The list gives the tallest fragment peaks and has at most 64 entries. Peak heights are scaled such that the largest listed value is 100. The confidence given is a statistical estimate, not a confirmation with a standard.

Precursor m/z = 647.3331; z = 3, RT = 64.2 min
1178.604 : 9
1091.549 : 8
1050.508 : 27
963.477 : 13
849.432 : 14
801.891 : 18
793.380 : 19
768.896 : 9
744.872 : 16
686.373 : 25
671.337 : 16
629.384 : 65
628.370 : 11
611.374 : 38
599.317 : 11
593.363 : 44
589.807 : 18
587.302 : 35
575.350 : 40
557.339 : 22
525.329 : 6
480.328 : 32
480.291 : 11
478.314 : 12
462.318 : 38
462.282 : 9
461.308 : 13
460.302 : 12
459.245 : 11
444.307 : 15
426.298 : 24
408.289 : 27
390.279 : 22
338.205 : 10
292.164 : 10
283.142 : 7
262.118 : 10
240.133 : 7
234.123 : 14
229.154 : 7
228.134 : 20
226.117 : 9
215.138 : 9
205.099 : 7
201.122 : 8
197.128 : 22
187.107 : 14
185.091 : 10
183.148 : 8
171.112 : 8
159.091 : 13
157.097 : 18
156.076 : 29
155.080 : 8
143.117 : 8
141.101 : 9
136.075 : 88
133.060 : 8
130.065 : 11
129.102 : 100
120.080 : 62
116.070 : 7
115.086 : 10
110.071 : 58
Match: [Gln->pyro-Glu]-QIINFYKSNYVQRFH
Certainty: secure, 99%
Lower-ranked matches: none
Monoisotopic mass: 1938.9741 Da
Explained intensity: 39%
Bonds covered: 11 of 14
From protein: Dedicator of cytokinesis protein 2 (DOCK2, Q92608)
Species: Homo sapiens
Measured neutral mass: 1938.977 Da
Fragment annotation: 136.075 [Imm-Y] | 120.080 [Imm-F] | 110.071 [Imm-H] | 587.302 [y4] | 156.076 [y1] | 1050.508 [y8] | 686.373 [y5] | 197.128 [a2] | 793.380 [y12-NH3 2+] | 801.891 [y12 2+] | 589.807 [y9 2+] | 744.872 [y11 2+] | 671.337 [y10 2+] | 849.432 [y6] | 963.477 [y7] | 599.317 [b5] | 459.245 [y3] | 338.205 [b3] | 1178.604 [y9] | 1091.549 [b9]

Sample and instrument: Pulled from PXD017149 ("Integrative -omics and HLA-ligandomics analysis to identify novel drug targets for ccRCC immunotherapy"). Sample source (organism): Homo sapiens. Recorded for this sample: material: tumor tissue; clinical group: clear cell renal cell carcinoma; extract: HLA class II peptides (Tü39 and L243 immunoprecipitation). Note that the peptides were measured with no protease digestion. Peptides were fragmented with HCD and the spectra were recorded on LTQ Orbitrap.